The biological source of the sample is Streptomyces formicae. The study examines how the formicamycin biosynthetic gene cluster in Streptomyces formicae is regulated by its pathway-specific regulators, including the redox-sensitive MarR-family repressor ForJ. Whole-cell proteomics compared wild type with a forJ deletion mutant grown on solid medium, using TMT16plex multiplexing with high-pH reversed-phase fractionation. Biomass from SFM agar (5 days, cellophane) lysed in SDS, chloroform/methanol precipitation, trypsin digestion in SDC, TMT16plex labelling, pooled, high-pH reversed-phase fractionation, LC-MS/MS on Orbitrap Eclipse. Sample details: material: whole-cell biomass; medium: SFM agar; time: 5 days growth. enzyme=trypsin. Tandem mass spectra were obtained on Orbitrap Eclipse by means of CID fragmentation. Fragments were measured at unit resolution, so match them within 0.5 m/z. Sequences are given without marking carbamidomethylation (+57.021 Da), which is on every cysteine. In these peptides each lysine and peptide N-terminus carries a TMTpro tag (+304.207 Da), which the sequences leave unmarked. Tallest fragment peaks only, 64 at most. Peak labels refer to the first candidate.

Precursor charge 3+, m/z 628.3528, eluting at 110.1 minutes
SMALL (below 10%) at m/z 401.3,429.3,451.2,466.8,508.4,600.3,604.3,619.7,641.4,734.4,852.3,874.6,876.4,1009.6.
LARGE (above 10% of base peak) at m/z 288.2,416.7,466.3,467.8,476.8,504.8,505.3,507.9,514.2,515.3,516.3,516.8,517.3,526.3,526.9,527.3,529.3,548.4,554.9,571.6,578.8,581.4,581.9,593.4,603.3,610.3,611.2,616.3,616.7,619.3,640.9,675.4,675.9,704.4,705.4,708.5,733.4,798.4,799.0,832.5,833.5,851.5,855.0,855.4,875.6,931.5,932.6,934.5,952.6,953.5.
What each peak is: y2 +IR 288.2, y3 +L 401.3, y4 +D 516.3, y5 +S 603.3, y6 +T 704.4, y7 +F 851.5, y8 +T 952.6, y8++ 476.8, y9++ +V 526.3, b4 733.4, b5 +V 832.5, b6 +V 931.5, b7++ +T 516.8, b12++ 798.4, b13++ +I 855.0, b7-H2O++ 507.9, b8-H2O++ 581.4, b10-H2O++ 675.4, y6 isotope 705.4, b4 isotope 734.4, b5 isotope 833.5, y7 isotope 852.3, b6 isotope 932.6, y8 isotope 953.5
Matches:
#1 ALDEVVTFTSDLIR: 99%
Molecular formula: C78[13C]7H140N18[15N]2O27
Theoretical neutral mass: 1882.0372 Da
Precursor error: -0.4 ppm
Share of listed intensity explained: 52%
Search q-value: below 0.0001
Order not fixed by the main ion series: A1-E4